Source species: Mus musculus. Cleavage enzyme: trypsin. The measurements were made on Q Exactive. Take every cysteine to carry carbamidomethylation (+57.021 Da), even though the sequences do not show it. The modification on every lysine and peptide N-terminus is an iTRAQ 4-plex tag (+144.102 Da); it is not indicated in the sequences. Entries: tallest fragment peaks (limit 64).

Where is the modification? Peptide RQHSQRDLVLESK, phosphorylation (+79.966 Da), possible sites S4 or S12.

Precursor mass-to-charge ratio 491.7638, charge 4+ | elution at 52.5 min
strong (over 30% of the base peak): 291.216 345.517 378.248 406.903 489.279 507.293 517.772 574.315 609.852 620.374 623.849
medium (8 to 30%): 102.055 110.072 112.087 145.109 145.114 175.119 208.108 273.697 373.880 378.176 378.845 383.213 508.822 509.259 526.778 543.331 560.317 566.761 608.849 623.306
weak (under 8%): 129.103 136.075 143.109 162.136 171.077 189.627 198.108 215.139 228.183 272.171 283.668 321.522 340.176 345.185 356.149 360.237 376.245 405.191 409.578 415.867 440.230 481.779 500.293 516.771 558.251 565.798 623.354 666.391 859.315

y2 at 378.248, y3 at 507.293 and y4 at 620.374 can be explained by S4 but not by S12. With the modification at S4, the peptide reads RQHS(ph)QRDLVLESK.

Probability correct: 99%
Fragment annotation:
  291.216 y1
  378.248 y2
  189.627 y2(2+)
  507.293 y3
  620.374 y4
  215.139 b2(2+)
  283.668 b3(2+)
  566.761 b7(2+)
  378.176 b7(3+)
  623.306 b8(2+)
  415.867 b8(3+)
  360.237 y2-18
  489.279 y3-18
  543.331 y8-18(2+)
  517.772 b7-98(2+)
  558.251 b7-17(2+)
  574.315 b8-98(2+)
  623.849 b9-98(2+)
  102.055 imm(E)
  110.072 imm(H)
  112.087 imm(R-17)
  145.109 cleaved tag